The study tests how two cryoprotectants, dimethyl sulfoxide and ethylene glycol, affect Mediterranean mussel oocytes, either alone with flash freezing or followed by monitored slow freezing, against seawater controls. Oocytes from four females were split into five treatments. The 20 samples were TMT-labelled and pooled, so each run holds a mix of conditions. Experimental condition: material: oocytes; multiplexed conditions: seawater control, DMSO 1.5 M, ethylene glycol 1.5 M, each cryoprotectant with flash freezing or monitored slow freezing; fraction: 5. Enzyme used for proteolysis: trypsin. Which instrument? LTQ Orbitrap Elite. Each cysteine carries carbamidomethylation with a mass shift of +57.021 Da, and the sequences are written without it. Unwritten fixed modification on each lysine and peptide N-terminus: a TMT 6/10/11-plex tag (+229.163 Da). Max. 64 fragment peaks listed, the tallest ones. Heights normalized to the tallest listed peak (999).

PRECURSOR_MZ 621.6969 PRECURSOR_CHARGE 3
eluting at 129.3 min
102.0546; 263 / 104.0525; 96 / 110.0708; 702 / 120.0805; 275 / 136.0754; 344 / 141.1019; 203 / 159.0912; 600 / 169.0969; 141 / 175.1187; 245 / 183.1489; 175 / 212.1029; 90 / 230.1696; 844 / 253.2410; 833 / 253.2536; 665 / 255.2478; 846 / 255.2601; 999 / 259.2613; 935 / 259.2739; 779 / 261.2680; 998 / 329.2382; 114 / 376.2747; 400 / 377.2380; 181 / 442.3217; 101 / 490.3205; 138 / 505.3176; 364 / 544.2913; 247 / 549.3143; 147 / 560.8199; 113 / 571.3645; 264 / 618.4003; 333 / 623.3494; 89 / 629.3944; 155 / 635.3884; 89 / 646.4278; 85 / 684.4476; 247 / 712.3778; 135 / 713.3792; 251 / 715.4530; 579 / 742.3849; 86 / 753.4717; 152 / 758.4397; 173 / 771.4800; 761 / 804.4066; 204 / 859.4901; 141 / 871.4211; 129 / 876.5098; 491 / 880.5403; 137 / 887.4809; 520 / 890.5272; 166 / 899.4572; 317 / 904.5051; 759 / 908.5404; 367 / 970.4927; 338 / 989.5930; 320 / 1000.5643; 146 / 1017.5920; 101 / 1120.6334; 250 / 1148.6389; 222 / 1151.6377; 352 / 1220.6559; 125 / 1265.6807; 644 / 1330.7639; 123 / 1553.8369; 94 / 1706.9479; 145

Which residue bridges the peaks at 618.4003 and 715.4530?
The match is proline (P): gap 97.0527, residue mass 97.0528.

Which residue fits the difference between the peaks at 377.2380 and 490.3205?
The spacing of 113.0825 matches leucine or isoleucine (L/I), whose residue mass is 113.0841.

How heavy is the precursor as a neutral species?
1862.069 Da, where the mass equals 3 times (m/z − 1.00728).

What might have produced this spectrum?
* FIREEIMPLEK - 99%

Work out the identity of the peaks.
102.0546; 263 imm(E) / 104.0525; 96 imm(M) / 110.0708; 702 ? / 120.0805; 275 imm(F) / 136.0754; 344 ? / 141.1019; 203 ? / 159.0912; 600 ? / 169.0969; 141 ? / 175.1187; 245 ? / 183.1489; 175 ? / 212.1029; 90 ? / 230.1696; 844 intact tag / 253.2410; 833 ? / 253.2536; 665 ? / 255.2478; 846 ? / 255.2601; 999 ? / 259.2613; 935 ? / 259.2739; 779 ? / 261.2680; 998 ? / 329.2382; 114 ? / 376.2747; 400 y1 / 377.2380; 181 b1 / 442.3217; 101 ? / 490.3205; 138 b2 / 505.3176; 364 y2 / 544.2913; 247 ? / 549.3143; 147 ? / 560.8199; 113 ? / 571.3645; 264 ? / 618.4003; 333 y3 / 623.3494; 89 b8²⁺ / 629.3944; 155 b3-NH3 / 635.3884; 89 ? / 646.4278; 85 b3 / 684.4476; 247 ? / 712.3778; 135 ? / 713.3792; 251 ? / 715.4530; 579 y4 / 742.3849; 86 ? / 753.4717; 152 ? / 758.4397; 173 b4-NH3 / 771.4800; 761 ? / 804.4066; 204 ? / 859.4901; 141 ? / 871.4211; 129 ? / 876.5098; 491 a5 / 880.5403; 137 ? / 887.4809; 520 b5-NH3 / 890.5272; 166 ? / 899.4572; 317 ? / 904.5051; 759 b5 / 908.5404; 367 ? / 970.4927; 338 ? / 989.5930; 320 a6 / 1000.5643; 146 b6-NH3 / 1017.5920; 101 b6 / 1120.6334; 250 a7 / 1148.6389; 222 b7 / 1151.6377; 352 ? / 1220.6559; 125 ? / 1265.6807; 644 ? / 1330.7639; 123 ? / 1553.8369; 94 ? / 1706.9479; 145 ?